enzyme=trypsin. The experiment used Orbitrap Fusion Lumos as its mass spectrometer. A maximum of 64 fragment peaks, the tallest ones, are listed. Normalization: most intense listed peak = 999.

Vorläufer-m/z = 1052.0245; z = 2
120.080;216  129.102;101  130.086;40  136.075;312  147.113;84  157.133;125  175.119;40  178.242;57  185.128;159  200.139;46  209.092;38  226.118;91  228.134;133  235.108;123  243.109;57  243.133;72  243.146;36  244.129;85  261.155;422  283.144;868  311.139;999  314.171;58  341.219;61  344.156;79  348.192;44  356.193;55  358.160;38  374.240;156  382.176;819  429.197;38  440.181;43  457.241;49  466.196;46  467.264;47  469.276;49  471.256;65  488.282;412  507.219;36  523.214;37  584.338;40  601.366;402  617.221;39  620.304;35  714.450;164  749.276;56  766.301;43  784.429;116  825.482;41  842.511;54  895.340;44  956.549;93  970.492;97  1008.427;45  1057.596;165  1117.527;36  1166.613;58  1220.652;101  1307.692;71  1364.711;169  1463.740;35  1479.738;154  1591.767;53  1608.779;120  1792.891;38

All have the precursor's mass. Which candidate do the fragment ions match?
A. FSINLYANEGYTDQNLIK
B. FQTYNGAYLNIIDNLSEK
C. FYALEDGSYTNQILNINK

Candidate C, FYALEDGSYTNQILNINK. Matched fragment ions of the b and y series: 3 for A, 1 for B and 17 for C.

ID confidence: 99%
Peak assignments: 120.080 imm F, 129.102 y1-H2O, 130.086 y1-NH3, 136.075 imm Y, 147.113 y1, 157.133 internal AL-CO, 185.128 internal AL, 200.139 internal LN-CO, 228.134 internal LN, 235.108 internal YA, 243.109 internal NQ, 243.133 internal LE, 243.146 y2-H2O, 244.129 y2-NH3, 261.155 y2, 283.144 a2, 311.139 b2, 314.171 internal ALE, 341.219 internal ILN, 344.156 internal TNQ, 348.192 internal YAL, 356.193 internal NQI, 358.160 internal LED, 374.240 y3, 382.176 b3, 429.197 internal ALED, 457.241 internal TNQI, 466.196 internal SYTN, 469.276 internal NQIL, 471.256 y4-NH3, 488.282 y4, 507.219 internal YTNQ, 584.338 y5-NH3, 601.366 y5, 714.450 y6, 825.482 y7-NH3, 842.511 y7, 956.549 y8, 1057.596 y9, 1220.652 y10, 1307.692 y11, 1364.711 y12, 1479.738 y13, 1591.767 y14-NH3, 1608.779 y14, 1792.891 y16